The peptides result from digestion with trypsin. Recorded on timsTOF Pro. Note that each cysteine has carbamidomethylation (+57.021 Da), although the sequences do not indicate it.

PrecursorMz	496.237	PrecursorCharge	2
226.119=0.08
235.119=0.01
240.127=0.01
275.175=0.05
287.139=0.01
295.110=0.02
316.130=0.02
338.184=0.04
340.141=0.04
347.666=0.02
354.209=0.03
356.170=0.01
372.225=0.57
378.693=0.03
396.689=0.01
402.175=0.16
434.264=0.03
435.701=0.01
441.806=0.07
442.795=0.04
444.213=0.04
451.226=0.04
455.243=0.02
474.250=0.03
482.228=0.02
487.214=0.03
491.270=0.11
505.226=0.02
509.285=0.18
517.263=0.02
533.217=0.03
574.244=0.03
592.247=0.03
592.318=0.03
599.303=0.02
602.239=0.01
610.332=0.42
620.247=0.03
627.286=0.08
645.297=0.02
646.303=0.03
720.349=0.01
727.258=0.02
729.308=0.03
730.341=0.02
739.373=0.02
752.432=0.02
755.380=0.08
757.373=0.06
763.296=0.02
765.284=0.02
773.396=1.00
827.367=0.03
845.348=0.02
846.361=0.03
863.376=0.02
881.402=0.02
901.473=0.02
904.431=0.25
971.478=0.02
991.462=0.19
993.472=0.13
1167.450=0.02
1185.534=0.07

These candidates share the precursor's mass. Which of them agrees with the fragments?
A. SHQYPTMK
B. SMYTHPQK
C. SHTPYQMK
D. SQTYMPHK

Option B.

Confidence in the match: secure, 99%
Matched peaks: y2+ (275.18), y3+ (372.23), y4+ (509.29), y5+ (610.33), y6+ (773.40), y7+ (904.43), b5+ (620.25), b7+ (845.35), y4-H2O+ (491.27), y5-H2O+ (592.32), y6-H2O+ (755.38), y6-NH3++ (378.69), y7-NH3++ (444.21), b5-H2O+ (602.24), b7-H2O+ (827.37), precursor+ (991.46), internal PQ (226.12), internal HP (235.12), internal MY (295.11), internal YTH (402.18), internal MYTH (533.22)